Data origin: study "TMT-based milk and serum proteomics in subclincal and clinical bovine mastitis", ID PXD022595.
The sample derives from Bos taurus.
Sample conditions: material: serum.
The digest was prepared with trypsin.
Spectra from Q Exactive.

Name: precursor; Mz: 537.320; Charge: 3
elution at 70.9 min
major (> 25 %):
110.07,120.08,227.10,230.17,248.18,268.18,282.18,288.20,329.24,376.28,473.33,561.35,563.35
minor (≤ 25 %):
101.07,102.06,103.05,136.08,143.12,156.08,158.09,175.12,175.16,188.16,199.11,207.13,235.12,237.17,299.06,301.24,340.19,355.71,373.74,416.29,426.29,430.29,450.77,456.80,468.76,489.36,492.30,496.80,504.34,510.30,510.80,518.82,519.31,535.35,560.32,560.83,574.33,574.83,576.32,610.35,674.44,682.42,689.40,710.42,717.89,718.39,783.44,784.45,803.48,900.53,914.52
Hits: {"[+229.1629]-VPHFPEIGQK[+229.1629]": 0.99}
Mods: a TMT 6/10/11-plex tag on the N-terminus and a TMT 6/10/11-plex tag on K10
Elemental formula: C70[13C]8H122N16[15N]2O18
Share of listed intensity explained: 65%
Bond coverage: 9 of 9
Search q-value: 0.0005
Source protein: Pregnancy zone protein (LOC506828, F1MJK3)
Position in protein: 902-911
Species: Bos taurus
Order not shown by the fragments: none
Fragment annotation:
120.08	imm(F)
230.17	cleaved tag
376.28	y1
329.24	b1
110.07	imm(H)
561.35	y3
563.35	b3
227.10	int. PE
282.18	b3²⁺
674.44	y4
199.11	int. PE-CO
426.29	b2
301.24	a1
235.12	int. PH
900.53	y6
803.48	y5
682.42	a4
504.34	y2
710.42	b4
355.71	b4²⁺
535.35	a3
207.13	int. PH-CO
450.77	y6²⁺
468.76	b6²⁺
101.07	imm(Q)
102.06	imm(E)
340.19	int. PEI